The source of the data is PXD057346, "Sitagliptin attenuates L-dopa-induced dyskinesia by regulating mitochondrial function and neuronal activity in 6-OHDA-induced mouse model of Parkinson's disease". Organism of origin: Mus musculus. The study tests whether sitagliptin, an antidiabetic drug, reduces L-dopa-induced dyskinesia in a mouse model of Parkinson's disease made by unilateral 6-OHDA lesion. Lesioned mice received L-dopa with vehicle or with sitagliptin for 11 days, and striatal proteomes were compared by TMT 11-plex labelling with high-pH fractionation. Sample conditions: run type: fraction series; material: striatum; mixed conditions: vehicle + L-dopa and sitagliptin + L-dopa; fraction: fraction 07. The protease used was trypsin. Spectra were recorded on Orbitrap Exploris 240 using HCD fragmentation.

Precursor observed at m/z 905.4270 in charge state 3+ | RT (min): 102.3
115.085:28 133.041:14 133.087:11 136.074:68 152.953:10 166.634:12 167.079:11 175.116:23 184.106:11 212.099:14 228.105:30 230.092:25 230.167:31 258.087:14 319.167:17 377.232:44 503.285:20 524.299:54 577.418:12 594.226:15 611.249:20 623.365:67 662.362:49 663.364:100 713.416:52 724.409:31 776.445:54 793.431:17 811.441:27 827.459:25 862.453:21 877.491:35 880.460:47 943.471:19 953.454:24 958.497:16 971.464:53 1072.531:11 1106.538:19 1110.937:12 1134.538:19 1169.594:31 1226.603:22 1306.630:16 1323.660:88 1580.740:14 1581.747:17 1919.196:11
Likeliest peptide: [+229.1629]-FFVTSC[+57.0215]YPC[+57.0215]PGPNMNPIALGSR (prob. 0.99)
Calculated mass: 2713.3018 Da | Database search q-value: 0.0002 | Protein's organism: Mus musculus | Order not shown by the fragments: P8-C9, P16-I17, A18-L19, G20-S21
Peak labels:
1323.66 → y13
136.07 → Y immonium
623.37 → b3
524.30 → b2
971.46 → b6
713.42 → y7
377.23 → b1
724.41 → b4
230.17 → tag ion
1169.59 → y11
811.44 → b5
827.46 → y8
230.09 → internal-PC[+57.0215]-CO
953.45 → b6-H2O
175.12 → y1
1226.60 → y12
503.29 → y5
611.25 → internal-PGPNMN
943.47 → a6
1106.54 → a7
1134.54 → b7
793.43 → b5-H2O
319.17 → y3
1581.75 → y15 iso1
958.50 → y9
1306.63 → y13-NH3
133.04 → C(cam) immonium
212.10 → internal-PN
1580.74 → y15
258.09 → internal-PC[+57.0215]
1072.53 → y10
184.11 → internal-PN-CO